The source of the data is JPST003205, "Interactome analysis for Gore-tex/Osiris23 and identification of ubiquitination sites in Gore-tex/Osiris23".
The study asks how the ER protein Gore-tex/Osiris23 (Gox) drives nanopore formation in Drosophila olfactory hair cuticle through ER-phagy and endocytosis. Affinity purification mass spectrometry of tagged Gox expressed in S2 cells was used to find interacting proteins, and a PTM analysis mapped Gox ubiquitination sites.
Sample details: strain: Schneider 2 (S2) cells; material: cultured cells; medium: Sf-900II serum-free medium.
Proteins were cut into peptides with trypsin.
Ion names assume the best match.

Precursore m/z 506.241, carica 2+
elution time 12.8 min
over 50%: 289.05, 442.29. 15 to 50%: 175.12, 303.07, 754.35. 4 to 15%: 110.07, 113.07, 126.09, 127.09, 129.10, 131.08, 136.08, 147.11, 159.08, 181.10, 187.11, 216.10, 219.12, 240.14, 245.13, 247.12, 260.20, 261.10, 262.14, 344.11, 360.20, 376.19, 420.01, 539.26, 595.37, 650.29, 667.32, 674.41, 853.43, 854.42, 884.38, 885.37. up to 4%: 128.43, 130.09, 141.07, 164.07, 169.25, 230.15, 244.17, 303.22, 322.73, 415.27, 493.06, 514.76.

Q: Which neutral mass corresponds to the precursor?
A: The m/z less the proton mass (1.00728), all multiplied by 2, is 1010.467 Da.

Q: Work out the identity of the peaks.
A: 147.11 is y_1; 262.14 is y_2; 376.19 is y_3; 539.26 is y_4; 667.32 is y_5; 754.35 is y_6; 853.43 is y_7; 159.08 is b_2; 129.10 is y_1-H2O; 130.09 is y_1-NH3; 650.29 is y_5-NH3; 141.07 is b_2-H2O; 240.14 is b_3-H2O; 131.08 is a_2; 230.15 is a_3; 136.08 is immonium Y

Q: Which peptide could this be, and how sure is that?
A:
- GTVSQYNDK (prob. 0.99)

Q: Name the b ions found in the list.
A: b2.

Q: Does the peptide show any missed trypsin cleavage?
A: None.

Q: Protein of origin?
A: Nuclear pore membrane glycoprotein 210 (Gp210, A1Z6H7), residues 835 to 843.